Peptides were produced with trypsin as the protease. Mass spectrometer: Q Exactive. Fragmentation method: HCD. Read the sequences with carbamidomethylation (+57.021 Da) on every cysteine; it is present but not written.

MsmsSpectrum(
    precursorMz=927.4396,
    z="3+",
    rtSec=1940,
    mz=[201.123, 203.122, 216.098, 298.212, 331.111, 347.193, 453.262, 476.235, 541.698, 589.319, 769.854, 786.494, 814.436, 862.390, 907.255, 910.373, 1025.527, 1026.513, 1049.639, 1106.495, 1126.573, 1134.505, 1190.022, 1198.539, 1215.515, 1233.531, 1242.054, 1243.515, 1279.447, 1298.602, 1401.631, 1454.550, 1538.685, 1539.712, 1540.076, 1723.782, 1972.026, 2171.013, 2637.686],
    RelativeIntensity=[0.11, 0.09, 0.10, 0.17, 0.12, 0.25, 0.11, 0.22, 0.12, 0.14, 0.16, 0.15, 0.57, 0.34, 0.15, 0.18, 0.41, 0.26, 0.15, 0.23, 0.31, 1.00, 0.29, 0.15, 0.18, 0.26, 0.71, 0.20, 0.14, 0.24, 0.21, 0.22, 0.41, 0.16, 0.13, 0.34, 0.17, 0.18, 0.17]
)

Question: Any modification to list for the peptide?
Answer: None.

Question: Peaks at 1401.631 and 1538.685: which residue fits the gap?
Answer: gap=137.054; residue=histidine (H); residue mass=137.059

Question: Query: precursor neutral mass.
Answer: (m/z − 1.00728) × 3 = 2779.297 Da.

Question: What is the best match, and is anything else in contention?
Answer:
1) ALISQGCDVIGQHCDTPNPQLEAEK (99%)

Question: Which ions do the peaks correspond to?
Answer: 201.123 int. IS | 216.098 int. SQ | 298.212 b3 | 347.193 y3 | 476.235 y4 | 589.319 y5 | 769.854 y13²⁺ | 814.436 y7 | 862.390 y15²⁺ | 1025.527 y9 | 1126.573 y10 | 1134.505 y20²⁺ | 1190.022 y21-NH3²⁺ | 1198.539 y21²⁺ | 1233.531 y22-NH3²⁺ | 1242.054 y22²⁺ | 1298.602 y23²⁺ | 1401.631 y12 | 1538.685 y13 | 1539.712 b14 | 1723.782 y15

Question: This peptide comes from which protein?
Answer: Basic membrane protein (ANACAC_00400, B0MA26, Anaerostipes caccae), residues 267 to 291.

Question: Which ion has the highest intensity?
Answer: The peak at m/z 1134.505 is the ion y20²⁺, which here means the last 20 residues (GCDVIGQHCDTPNPQLEAEK), charge 2+.

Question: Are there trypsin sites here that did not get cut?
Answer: None present.

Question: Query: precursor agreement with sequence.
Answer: From the calculated m/z, 927.4375, an error of +2.3 ppm follows.